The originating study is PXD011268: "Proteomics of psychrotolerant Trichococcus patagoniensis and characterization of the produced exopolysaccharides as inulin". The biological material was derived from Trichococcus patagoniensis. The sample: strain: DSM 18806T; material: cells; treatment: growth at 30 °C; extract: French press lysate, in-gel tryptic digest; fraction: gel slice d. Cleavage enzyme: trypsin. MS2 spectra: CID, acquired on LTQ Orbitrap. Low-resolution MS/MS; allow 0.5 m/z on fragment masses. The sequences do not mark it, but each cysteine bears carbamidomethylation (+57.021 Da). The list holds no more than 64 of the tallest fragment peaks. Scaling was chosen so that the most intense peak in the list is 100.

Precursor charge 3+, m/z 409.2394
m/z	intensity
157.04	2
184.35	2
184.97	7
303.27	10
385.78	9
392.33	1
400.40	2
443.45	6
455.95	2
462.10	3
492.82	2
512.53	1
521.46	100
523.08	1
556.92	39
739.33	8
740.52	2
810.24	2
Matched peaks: y2 at 303.27, y6^2+ at 385.78, y7^2+ at 443.45, y9^2+ at 521.46, y10^2+ at 556.92, b2 at 184.97, b5 at 455.95, b9^2+ at 462.10
Peptide: IAGVDVPRDKR - 99%
Calculated mass: 1224.6939 Da | Mass error: +2.0 ppm | Bonds covered: 5 of 10 | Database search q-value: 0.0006 | Protein match: Small ribosomal subunit protein uS13 (rpsM, A0A2T5IP93) | Species: Trichococcus patagoniensis | Measured neutral mass: 1224.696 Da | Order not shown by the fragments: G3-V4, V6-D9, K10-R11